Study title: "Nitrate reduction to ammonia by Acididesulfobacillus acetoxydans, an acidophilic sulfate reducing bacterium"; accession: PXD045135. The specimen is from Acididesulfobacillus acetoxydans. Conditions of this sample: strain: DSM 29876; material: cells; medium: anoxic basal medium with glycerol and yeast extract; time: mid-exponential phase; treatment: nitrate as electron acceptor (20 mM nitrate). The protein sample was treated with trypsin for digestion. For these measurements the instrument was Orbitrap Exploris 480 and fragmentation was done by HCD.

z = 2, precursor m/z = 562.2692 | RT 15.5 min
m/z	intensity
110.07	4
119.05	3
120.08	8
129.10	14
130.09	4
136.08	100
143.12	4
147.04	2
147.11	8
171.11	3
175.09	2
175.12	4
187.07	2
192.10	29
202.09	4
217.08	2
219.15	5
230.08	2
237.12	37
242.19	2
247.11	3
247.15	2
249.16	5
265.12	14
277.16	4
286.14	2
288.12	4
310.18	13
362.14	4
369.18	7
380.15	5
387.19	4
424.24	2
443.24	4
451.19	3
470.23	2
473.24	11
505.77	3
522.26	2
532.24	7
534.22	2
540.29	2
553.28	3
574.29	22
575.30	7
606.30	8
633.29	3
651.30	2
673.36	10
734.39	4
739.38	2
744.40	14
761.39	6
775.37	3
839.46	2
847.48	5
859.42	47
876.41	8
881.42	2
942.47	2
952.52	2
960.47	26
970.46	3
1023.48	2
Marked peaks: y1 at 147.11, y2 at 310.18, y3 at 473.24, y4 at 574.29, y5 at 673.36, y6 at 744.40, y7 at 859.42, y8 at 960.47, b2 at 265.12, b3 at 380.15, b4 at 451.19, b6 at 651.30, y1-H2O at 129.10, y1-NH3 at 130.09, y8-H2O at 942.47, b2-H2O at 247.11, b3-H2O at 362.14, b5-H2O at 532.24, b6-H2O at 633.29, a2 at 237.12, int(AV-CO) at 143.12, int(AV) at 171.11, int(DA) at 187.07, int(TD) at 217.08, int(DAV) at 286.14, int(TDA) at 288.12, int(TDAV) at 387.19, imm. Y at 136.08
Best candidate: YTDAVTYYK (confidence 0.99)
Mods: none
Chemical formula: C53H74N10O17
Calculated mass: 1122.5233 Da
Matched intensity: 71%
Residues whose order the peaks leave open: none